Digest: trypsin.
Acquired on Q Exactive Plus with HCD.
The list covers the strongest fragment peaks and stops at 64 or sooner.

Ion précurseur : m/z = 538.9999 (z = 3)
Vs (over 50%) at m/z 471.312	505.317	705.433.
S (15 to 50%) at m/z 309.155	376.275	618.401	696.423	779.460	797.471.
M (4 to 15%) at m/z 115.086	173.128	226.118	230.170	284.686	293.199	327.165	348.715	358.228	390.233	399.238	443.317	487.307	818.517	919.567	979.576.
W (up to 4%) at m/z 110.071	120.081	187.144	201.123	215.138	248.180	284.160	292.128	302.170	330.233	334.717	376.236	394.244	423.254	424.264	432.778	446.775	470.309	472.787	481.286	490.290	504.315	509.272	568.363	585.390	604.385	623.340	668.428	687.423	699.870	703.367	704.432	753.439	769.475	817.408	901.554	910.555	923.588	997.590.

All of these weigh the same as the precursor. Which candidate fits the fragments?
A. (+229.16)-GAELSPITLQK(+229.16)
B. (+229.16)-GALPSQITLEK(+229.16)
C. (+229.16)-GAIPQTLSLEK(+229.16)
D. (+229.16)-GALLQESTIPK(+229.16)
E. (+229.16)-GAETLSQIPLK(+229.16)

Answer: C, (+229.16)-GAIPQTLSLEK(+229.16). The b and y ion matches total 2 for A, 7 for B, 13 for C, 3 for D and 2 for E.

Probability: 99%
Assignments: [(173.128, "int LS-CO"), (187.144, "int TL-CO"), (201.123, "int LS"), (215.138, "int TL"), (226.118, "int PQ"), (230.170, "whole tag"), (284.160, "int TLS-H2O"), (302.170, "int TLS"), (309.155, "int PQT-H2O"), (327.165, "int PQT"), (330.233, "a2"), (358.228, "b2"), (376.275, "y1"), (443.317, "a3"), (471.312, "b3"), (487.307, "y2-H2O"), (505.317, "y2"), (568.363, "b4"), (618.401, "y3"), (668.428, "a5"), (687.423, "y4-H2O"), (696.423, "b5"), (705.433, "y4"), (769.475, "a6"), (779.460, "b6-H2O"), (797.471, "b6"), (818.517, "y5"), (901.554, "y6-H2O"), (910.555, "b7"), (919.567, "y6"), (979.576, "b8-H2O"), (997.590, "b8")]